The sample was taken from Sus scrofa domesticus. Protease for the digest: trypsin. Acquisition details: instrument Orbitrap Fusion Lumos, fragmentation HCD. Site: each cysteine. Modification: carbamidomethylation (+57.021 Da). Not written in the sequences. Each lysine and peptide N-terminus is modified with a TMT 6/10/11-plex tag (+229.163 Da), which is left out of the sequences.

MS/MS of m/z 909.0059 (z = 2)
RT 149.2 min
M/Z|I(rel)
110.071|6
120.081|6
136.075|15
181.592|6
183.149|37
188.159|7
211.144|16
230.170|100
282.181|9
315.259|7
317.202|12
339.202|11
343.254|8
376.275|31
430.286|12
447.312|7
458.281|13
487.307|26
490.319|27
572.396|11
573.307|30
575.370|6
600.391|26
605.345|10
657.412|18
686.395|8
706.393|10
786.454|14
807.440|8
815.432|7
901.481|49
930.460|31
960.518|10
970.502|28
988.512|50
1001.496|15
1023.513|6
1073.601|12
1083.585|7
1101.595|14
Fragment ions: y1 +K at 376.275, y2 +A at 447.312, y3 +Q at 575.370, b1 +L at 343.254, b2 +N(deam) at 458.281, b3 +D at 573.307, b4 +L at 686.395, b5 +E at 815.432, b6 +D at 930.460, b7 +A at 1001.496, a1 at 315.259, a2 at 430.286, tag ion at 230.170
Possible identities: {"LN(deam)DLEDALQQAK": "near certain"}
Mods: deamidation on N2
Chemical formula: C73[13C]8H135N17[15N]2O27
Calculated monoisotopic mass: 1815.9984 Da
Species: Homo sapiens
Stretches of unproven order: L8-Q9